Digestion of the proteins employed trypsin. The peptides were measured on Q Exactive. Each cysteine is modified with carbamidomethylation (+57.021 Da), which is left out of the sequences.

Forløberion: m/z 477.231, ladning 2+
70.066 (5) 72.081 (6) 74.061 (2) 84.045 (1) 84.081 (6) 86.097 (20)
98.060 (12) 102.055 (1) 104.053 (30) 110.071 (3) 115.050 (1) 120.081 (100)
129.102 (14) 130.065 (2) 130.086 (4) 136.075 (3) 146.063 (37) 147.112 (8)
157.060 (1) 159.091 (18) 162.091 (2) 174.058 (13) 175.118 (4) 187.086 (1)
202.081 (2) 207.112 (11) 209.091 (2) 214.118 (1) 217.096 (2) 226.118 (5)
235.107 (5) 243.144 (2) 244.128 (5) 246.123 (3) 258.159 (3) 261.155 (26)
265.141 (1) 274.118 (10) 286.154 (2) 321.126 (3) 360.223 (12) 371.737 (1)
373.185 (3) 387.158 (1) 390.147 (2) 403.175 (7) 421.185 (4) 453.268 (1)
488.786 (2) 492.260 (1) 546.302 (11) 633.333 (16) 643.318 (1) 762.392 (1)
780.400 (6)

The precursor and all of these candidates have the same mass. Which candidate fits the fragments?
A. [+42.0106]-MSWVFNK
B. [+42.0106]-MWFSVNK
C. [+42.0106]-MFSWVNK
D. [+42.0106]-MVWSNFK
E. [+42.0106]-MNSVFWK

Selected: C, [+42.0106]-MFSWVNK. A count of matched b and y ions gives 4 for A, 5 for B, 8 for C, 3 for D and 3 for E.

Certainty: near certain, 99%
Fragment assignments:
120.08  F immonium
146.06  a(1)
104.05  M immonium
261.16  y(2)
159.09  W immonium
633.33  y(5)
129.10  y(1)-H2O
174.06  b(1)
360.22  y(3)
546.30  y(4)
207.11  internal FS-CO
274.12  internal SW
147.11  y(1)
403.18  internal FSW-H2O
72.08  V immonium
780.40  y(6)
84.08  K-NH3 immonium
235.11  internal FS
244.13  y(2)-NH3
130.09  y(1)-NH3
421.19  internal FSW
258.16  internal WV-CO
246.12  internal SW-CO
321.13  b(2)
373.19  internal SWV
286.15  internal WV
243.14  y(2)-H2O
217.10  internal FS-H2O
390.15  b(3)-H2O
214.12  internal VN
762.39  y(6)-H2O
265.14  y(4)-NH3++